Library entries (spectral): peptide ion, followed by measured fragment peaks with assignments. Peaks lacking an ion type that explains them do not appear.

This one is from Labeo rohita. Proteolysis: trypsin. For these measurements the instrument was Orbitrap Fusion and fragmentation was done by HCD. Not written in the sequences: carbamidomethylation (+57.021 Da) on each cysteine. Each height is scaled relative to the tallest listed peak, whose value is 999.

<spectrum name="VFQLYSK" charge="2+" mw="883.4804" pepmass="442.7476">
<masses>101.070 120.079 129.101 130.085 136.074 147.111 214.153 216.132 219.147 223.106 234.143 242.148 247.142 251.101 276.132 310.671 375.200 379.194 389.215 397.205 405.210 510.289 620.336 621.322 638.346 785.414</masses>
<heights>58 999 195 67 274 146 83 84 562 35 308 96 95 35 257 34 48 31 126 324 71 216 139 322 253 326</heights>
<ion>"imm. Q" "imm. F" "y(1)-18" "y(1)-17" "imm. Y" "y(1)" "internal QL-28" "y(2)-18" "a(2)" "internal YS-28" "y(2)" "internal QL" "b(2)" "internal YS" "internal FQ" "y(5)-18(2+)" "b(3)" "y(3)-18" "internal FQL" "y(3)" "internal QLY" "y(4)" "y(5)-18" "y(5)-17" "y(5)" "y(6)"</ion>
</spectrum>
Confidence: 99%

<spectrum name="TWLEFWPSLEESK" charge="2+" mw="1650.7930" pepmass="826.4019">
<masses>120.080 129.101 147.112 159.091 201.121 243.133 260.137 288.132 401.218 427.216 492.230 530.254 576.273 789.392 975.464 1047.502 1122.530 1251.576 1364.662</masses>
<heights>148 138 67 178 86 154 600 971 193 128 109 77 91 999 320 77 274 288 236</heights>
<ion>"imm. F" "y(1)-18" "y(1)" "imm. W" "internal SL" "internal LE" "a(2)" "b(2)" "b(3)" "internal PSLE" "y(4)" "b(4)" "internal WLEF" "y(7)" "y(8)" "b(8)" "y(9)" "y(10)" "y(11)"</ion>
</spectrum>
Confidence: 99%

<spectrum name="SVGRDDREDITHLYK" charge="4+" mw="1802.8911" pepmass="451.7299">
<masses>110.070 129.101 130.085 136.074 147.111 159.111 187.106 223.153 251.148 280.660 310.174 344.155 352.195 423.257 430.550 447.224 461.215 515.254 515.727 539.933 560.315 572.270 613.787 622.793 630.283 661.362 682.318 691.318</masses>
<heights>810 615 278 340 335 587 62 114 181 122 302 55 56 201 270 67 86 574 999 127 150 173 310 440 84 86 85 806</heights>
<ion>"imm. H" "y(1)-18" "y(1)-17" "imm. Y" "y(1)" "a(2)" "b(2)" "internal HL-28" "internal HL" "y(4)(2+)" "y(2)" "b(9)(3+)" "internal ITH" "y(3)" "y(10)(3+)" "precursor-18(4+)" "b(12)(3+)" "b(5)" "b(9)(2+)" "y(13)(3+)" "y(4)" "b(10)(2+)" "b(11)-18(2+)" "b(11)(2+)" "b(6)" "y(5)" "b(12)-18(2+)" "b(12)(2+)"</ion>
</spectrum>
Confidence: 99%

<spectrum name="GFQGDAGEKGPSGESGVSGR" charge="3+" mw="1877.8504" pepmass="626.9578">
<masses>101.070 102.054 120.080 175.118 177.101 205.096 319.169 475.259 559.283 562.289 652.303 687.828 688.330 745.348 745.853 773.856 774.351 829.371 837.869 890.412 932.431 989.456</masses>
<heights>345 116 409 148 999 177 197 145 231 203 170 322 376 139 168 702 744 455 122 634 314 679</heights>
<ion>"imm. Q" "imm. E" "imm. F" "y(1)" "a(2)" "b(2)" "y(3)" "y(5)" "y(12)(2+)" "y(6)" "y(14)(2+)" "y(15)(2+)" "y(15)(2+) isotope" "y(16)(2+)" "y(16)(2+) isotope" "y(17)(2+)" "y(17)(2+) isotope" "y(18)-17(2+)" "y(18)(2+)" "b(9)" "y(10)" "y(11)"</ion>
</spectrum>
Confidence: 99%

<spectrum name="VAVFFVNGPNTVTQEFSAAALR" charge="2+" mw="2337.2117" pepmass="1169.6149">
<masses>120.080 171.111 175.117 219.147 247.143 267.147 270.179 288.201 295.141 318.179 359.237 389.250 394.210 417.247 430.274 465.246 493.277 501.309 536.319 564.314 588.342 663.379 735.406 781.391 834.445 864.451 1093.555 1192.615 1193.624 1293.672 1504.759 1505.760 1561.780 1562.782 1658.790 1675.819 1676.819 1774.896 1775.888</masses>
<heights>241 378 237 163 245 205 668 176 282 378 294 216 461 385 207 538 149 145 267 653 294 121 362 81 125 229 828 232 260 129 522 727 714 921 118 747 999 153 221</heights>
<ion>"imm. F" "b(2)" "y(1)" "internal VF-28" "internal VF" "internal FF-28" "b(3)" "y(2)" "internal FF" "internal AVF" "y(3)" "a(4)" "internal VFF" "b(4)" "y(4)" "internal AVFF" "internal VFFV" "y(5)" "a(5)" "b(5)" "y(6)" "b(6)" "y(7)" "y(15)(2+)" "b(8)" "y(8)" "y(10)" "y(11)" "y(11) isotope" "y(12)" "y(14)" "y(14) isotope" "y(15)" "y(15) isotope" "y(16)-17" "y(16)" "y(16) isotope" "y(17)" "y(17) isotope"</ion>
</spectrum>
Confidence: 99%

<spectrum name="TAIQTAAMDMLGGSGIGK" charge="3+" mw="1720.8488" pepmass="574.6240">
<masses>101.070 104.052 129.101 130.085 145.096 147.111 173.091 187.106 204.133 259.103 343.197 372.186 374.237 518.290 568.304 657.357 688.395 819.429 903.416 934.458</masses>
<heights>173 894 368 176 186 200 327 205 587 169 179 159 165 466 285 367 999 303 549 316</heights>
<ion>"imm. Q" "imm. M" "y(1)-18" "y(1)-17" "a(2)" "y(1)" "b(2)" "y(2)-17" "y(2)" "internal GGSG" "internal IQT" "internal QTAA" "y(4)" "y(6)" "b(6)-18" "b(7)" "y(8)" "y(9)" "b(9)" "y(10)"</ion>
</spectrum>
Confidence: 99%